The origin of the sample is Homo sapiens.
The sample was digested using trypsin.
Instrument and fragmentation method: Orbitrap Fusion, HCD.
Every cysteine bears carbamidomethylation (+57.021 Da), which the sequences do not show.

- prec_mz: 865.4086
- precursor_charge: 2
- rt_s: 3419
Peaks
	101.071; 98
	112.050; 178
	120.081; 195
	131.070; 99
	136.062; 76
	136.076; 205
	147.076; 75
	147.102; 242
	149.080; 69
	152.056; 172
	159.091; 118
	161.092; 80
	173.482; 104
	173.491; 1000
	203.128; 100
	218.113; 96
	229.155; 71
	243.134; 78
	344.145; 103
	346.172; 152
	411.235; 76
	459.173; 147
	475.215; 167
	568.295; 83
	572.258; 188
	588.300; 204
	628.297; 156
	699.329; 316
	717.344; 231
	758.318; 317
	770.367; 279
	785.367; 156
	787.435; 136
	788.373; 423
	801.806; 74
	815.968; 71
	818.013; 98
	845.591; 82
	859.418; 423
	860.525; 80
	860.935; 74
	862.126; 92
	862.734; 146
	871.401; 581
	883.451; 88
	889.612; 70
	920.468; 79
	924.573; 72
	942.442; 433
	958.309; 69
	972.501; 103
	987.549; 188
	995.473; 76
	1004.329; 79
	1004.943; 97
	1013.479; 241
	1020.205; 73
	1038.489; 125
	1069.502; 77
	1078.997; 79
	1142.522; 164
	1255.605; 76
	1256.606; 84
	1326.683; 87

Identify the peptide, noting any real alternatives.
DDIDLDALAAEIEGAGAA, probability 0.99

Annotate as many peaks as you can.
[(161.092, "y(2)+"), (218.113, "y(3)+"), (243.134, "internal EI"), (344.145, "b(3)+"), (346.172, "y(5)+"), (459.173, "b(4)+"), (475.215, "y(6)+"), (572.258, "b(5)+"), (588.300, "y(7)+"), (699.329, "y(8)-H2O+"), (717.344, "y(8)+"), (758.318, "b(7)+"), (770.367, "y(9)-H2O+"), (788.373, "y(9)+"), (859.418, "y(10)+"), (871.401, "b(8)+"), (942.442, "b(9)+"), (972.501, "y(11)+"), (995.473, "b(10)-H2O+"), (1013.479, "b(10)+"), (1142.522, "b(11)+"), (1255.605, "b(12)+"), (1256.606, "b(12)+ iso1")]